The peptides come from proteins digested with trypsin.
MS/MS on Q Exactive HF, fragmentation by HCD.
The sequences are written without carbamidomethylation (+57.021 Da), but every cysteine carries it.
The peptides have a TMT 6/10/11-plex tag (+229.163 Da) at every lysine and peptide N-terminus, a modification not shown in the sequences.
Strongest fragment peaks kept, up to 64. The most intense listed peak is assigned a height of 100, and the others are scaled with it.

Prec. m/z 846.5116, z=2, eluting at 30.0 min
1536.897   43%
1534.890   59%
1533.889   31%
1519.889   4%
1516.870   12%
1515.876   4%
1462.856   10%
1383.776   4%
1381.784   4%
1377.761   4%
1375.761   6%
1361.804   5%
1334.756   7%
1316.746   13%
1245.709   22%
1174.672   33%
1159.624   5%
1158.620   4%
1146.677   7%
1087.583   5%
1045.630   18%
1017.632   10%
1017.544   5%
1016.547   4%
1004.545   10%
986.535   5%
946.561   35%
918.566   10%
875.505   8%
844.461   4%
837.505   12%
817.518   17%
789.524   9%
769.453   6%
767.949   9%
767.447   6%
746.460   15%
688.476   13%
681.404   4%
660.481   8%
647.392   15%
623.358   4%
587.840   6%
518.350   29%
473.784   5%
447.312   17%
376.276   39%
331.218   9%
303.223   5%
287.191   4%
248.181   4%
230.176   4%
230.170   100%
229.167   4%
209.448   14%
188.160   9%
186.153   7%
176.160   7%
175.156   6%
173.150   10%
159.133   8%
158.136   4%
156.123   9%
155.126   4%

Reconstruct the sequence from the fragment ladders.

The precursor sits at m/z 846.5116 with charge 2+, so the neutral mass is 1691.009 Da.

Stepping through the y ions from the C-terminus, beginning from water plus a proton (19.018):
y1 376.276: +357.258 = K(+229.16)
y2 447.312: +71.036 = A
y3 518.350: +71.038 = A
y4 647.392: +129.042 = E
y5 746.460: +99.068 = V
y6 875.505: +129.045 = E
y7 1004.545: +129.040 = E
y8 1361.804: +357.259 = K(+229.16)
Taking the last y ion from MH+ leaves 330.21 = T with the terminal +229.16

b ladder, read from the N-terminal end, beginning with a proton (1.007):
b1 331.218: +330.211 = T with the terminal +229.16
b2 688.476: +357.258 = K(+229.16)
b3 817.518: +129.042 = E
b4 946.561: +129.043 = E
b5 1045.630: +99.069 = V
b6 1174.672: +129.042 = E
b7 1245.709: +71.037 = A
b8 1316.746: +71.037 = A
Mass difference, last b ion to MH+ minus H2O: 357.26 = K(+229.16)

Peptide match TKEEVEAAK; calc. mass 1691.007 Da.

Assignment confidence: 99%
Interpreted peaks: 230.170 tag ion | 303.223 a1 | 331.218 b1 | 376.276 y1 | 447.312 y2 | 473.784 b4²⁺ | 518.350 y3 | 587.840 b6²⁺ | 623.358 b7²⁺ | 647.392 y4 | 660.481 a2 | 681.404 y8²⁺ | 688.476 b2 | 746.460 y5 | 789.524 a3 | 817.518 b3 | 837.505 prec-H2O²⁺ | 875.505 y6 | 918.566 a4 | 946.561 b4 | 986.535 y7-H2O | 1004.545 y7 | 1017.632 a5 | 1045.630 b5 | 1146.677 a6 | 1174.672 b6 | 1245.709 b7 | 1316.746 b8 | 1361.804 y8